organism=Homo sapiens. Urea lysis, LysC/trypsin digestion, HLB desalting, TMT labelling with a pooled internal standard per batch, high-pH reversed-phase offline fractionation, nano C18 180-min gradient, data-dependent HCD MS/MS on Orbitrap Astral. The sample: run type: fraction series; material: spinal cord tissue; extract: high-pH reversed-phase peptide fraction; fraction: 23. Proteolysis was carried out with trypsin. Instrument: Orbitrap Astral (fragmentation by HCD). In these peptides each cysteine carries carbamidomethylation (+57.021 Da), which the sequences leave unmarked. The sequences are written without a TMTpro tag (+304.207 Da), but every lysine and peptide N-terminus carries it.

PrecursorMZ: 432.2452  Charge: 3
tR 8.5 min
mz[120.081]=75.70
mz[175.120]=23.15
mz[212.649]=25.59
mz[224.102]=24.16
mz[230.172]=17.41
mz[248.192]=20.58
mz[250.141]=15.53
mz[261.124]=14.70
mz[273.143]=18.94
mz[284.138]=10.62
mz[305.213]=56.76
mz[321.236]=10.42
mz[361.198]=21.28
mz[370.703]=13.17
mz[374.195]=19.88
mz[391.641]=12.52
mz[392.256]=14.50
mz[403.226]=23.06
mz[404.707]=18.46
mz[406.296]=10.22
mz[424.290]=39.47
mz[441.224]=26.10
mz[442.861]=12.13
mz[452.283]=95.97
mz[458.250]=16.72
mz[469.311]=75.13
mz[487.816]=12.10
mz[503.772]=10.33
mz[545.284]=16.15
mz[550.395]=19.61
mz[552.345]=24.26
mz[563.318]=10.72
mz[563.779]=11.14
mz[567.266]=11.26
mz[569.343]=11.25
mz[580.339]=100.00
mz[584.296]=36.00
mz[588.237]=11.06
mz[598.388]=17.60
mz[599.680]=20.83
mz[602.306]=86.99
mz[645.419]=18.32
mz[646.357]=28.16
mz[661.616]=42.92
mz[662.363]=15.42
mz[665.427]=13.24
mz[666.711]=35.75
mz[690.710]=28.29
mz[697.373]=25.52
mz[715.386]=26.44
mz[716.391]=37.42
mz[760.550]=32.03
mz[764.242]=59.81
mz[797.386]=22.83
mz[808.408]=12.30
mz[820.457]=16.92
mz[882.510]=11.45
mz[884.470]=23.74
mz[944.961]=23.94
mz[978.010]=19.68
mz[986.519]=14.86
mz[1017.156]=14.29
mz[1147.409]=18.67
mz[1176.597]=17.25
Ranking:
#1 FQLGSPWR [weak]
#2 FQIGSPWR [weak]
I/L variants: identical fragment masses.
Ions assigned, assuming the first: 175.120 is y1, 361.198 is y2, 458.250 is y3, 545.284 is y4, 273.143 is y4++, 602.306 is y5, 715.386 is y6, 452.283 is b1, 580.339 is b2, 441.224 is y3-NH3, 584.296 is y5-H2O, 697.373 is y6-H2O, 563.318 is b2-NH3, 820.457 is b5-NH3, 424.290 is a1, 552.345 is a2, 665.427 is a3, 284.138 is int PW, 120.081 is imm(F), 305.213 is cleaved tag